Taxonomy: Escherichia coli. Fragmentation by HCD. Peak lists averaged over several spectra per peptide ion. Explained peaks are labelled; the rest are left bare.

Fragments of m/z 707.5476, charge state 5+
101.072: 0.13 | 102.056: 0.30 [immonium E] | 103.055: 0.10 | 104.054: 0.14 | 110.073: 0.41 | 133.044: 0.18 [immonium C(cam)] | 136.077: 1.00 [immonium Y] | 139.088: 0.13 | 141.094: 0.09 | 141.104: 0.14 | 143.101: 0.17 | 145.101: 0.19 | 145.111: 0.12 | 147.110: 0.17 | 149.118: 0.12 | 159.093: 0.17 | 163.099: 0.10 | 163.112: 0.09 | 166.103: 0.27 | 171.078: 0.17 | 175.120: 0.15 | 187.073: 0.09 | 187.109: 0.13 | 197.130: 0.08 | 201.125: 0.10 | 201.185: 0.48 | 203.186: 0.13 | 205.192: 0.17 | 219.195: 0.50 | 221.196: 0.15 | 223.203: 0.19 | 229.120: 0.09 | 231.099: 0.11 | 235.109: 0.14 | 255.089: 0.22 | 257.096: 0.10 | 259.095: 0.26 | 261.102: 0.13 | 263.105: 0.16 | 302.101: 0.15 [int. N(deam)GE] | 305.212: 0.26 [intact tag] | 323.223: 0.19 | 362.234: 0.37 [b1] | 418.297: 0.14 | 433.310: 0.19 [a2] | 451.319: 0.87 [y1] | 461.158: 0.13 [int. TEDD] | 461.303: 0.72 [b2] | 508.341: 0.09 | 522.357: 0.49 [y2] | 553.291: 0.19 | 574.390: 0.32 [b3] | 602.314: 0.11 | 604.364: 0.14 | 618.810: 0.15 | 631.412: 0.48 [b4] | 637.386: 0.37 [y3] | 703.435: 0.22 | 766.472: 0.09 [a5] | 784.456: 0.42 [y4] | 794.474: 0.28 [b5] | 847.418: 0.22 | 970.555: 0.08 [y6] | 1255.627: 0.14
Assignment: (itraq8)-GVLGYTEDDVVSTDFN(deam)GEVC(cam)TSVFDAK(itraq8), 90%
Modified residues: an iTRAQ 8-plex tag on the N-terminus, deamidation on N16, carbamidomethylation on C20 and an iTRAQ 8-plex tag on K27
Elemental formula: C140[13C]14H237N35[15N]2O55S
Source protein: Glyceraldehyde-3-phosphate dehydrogenase A (gapA, P0A9B2)
Position in protein: 270-296